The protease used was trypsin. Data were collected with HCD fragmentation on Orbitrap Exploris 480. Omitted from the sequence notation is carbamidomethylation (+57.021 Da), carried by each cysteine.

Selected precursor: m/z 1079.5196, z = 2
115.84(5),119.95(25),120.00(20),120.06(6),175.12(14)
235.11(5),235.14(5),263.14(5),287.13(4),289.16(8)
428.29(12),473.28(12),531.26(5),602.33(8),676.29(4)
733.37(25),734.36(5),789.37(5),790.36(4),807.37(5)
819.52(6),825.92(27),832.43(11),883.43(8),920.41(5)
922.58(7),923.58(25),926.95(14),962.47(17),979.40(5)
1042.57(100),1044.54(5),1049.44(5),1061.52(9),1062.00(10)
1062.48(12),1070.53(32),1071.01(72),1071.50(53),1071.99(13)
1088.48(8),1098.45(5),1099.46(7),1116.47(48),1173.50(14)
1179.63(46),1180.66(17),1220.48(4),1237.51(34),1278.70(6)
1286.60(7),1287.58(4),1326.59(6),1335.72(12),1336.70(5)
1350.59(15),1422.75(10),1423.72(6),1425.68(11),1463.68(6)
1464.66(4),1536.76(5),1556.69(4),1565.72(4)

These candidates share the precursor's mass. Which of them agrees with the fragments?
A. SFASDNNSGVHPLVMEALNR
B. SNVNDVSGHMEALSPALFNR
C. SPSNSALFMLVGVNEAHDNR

A, i.e. SFASDNNSGVHPLVMEALNR. Series b and y, matched ions: 21 for A, 2 for B and 2 for C.

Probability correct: 99%
Fragment annotation:
175.12  y1
235.11  b2
289.16  y2
473.28  y4
602.33  y5
733.37  y6
825.92  y15^2+
832.43  y7
883.43  y16^2+
926.95  y17^2+
962.47  y18^2+
979.40  b10
1042.57  y9
1070.53  p-H2O^2+
1071.01  p-NH3^2+
1088.48  a11
1098.45  b11-H2O
1099.46  b11-NH3
1116.47  b11
1179.63  y10
1278.70  y11
1326.59  b13
1335.72  y12
1422.75  y13
1425.68  b14
1556.69  b15